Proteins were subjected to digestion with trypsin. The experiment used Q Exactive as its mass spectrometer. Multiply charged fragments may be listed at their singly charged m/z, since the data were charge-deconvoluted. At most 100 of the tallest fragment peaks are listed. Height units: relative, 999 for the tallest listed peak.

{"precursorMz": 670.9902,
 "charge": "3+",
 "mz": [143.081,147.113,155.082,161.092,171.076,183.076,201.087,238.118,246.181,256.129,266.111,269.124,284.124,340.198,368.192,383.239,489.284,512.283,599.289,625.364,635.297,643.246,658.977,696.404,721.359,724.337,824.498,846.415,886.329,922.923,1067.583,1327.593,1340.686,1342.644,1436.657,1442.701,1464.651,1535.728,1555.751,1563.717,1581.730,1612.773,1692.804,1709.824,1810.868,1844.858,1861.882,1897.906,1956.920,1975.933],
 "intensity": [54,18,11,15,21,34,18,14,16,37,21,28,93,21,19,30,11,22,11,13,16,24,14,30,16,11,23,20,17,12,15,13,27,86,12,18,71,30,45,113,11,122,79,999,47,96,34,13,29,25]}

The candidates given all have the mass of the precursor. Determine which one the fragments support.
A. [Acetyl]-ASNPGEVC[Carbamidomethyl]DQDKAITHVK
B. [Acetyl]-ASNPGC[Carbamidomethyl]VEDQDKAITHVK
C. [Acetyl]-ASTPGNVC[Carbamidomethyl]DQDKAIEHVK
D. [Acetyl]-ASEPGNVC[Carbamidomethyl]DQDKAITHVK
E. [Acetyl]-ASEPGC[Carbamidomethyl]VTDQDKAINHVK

C, that is, [Acetyl]-ASTPGNVC[Carbamidomethyl]DQDKAIEHVK.

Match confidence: confident, 99%
Interpreted peaks:
m/z 147.113: y1
m/z 155.082: int(PG)
m/z 183.076: b2-H2O
m/z 201.087: b2
m/z 238.118: int(TPG-H2O)
m/z 246.181: y2
m/z 256.129: int(TPG)
m/z 269.124: int(PGN)
m/z 284.124: b3-H2O
m/z 368.192: int(PGNV)
m/z 383.239: y3
m/z 512.283: y4
m/z 625.364: y5
m/z 643.246: int(PGNVC[Carbamidomethyl]D)
m/z 696.404: y6
m/z 721.359: y12 2+
m/z 824.498: y7
m/z 846.415: y15-H2O 2+
m/z 1067.583: y9
m/z 1342.644: y11
m/z 1555.751: y13
m/z 1612.773: y14
m/z 1692.804: y15-NH3
m/z 1709.824: y15
m/z 1810.868: y16
m/z 1897.906: y17